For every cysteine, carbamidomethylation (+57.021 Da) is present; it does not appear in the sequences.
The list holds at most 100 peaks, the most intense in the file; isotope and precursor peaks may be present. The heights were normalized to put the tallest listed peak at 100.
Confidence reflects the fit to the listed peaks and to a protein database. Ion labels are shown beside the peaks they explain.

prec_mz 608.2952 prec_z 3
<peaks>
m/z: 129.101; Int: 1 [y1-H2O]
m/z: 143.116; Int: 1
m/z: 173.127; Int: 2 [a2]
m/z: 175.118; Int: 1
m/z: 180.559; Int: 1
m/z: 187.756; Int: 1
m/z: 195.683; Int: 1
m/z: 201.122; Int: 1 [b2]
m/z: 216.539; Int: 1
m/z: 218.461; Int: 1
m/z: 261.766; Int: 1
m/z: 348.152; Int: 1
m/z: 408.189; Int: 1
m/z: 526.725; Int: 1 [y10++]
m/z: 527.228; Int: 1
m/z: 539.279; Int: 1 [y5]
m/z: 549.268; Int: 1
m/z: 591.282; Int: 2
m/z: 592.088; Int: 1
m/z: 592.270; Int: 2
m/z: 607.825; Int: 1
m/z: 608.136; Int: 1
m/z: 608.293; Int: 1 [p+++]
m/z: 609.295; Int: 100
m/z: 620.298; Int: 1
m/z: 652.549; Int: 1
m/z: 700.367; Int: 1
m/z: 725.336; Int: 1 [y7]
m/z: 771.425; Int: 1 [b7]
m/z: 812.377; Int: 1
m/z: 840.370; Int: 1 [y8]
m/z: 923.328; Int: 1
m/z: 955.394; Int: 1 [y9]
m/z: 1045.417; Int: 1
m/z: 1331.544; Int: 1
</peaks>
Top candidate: TVIKEEAPDDGEYGATK
How sure: highly likely
PTMs: none | Precursor mass error: +0.3 ppm | Share of listed intensity explained: 6% | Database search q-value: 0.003 | From protein: Homeobox protein ceh-38 (ceh-38, Q19720) | Location: 621-637 | Species: Caenorhabditis elegans | Precursor neutral mass: 1821.864 Da | Residues the ladder does not order: T1-V2, I3-A7, G11-E12, Y13-K17

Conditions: Species of origin: Caenorhabditis elegans. Conditions of this sample: material: embryos; treatment: heat stress (26 °C); extract: GFP-Trap immunoprecipitation. For digestion, trypsin was used. Instrument: Orbitrap Exploris 480; fragmentation: HCD.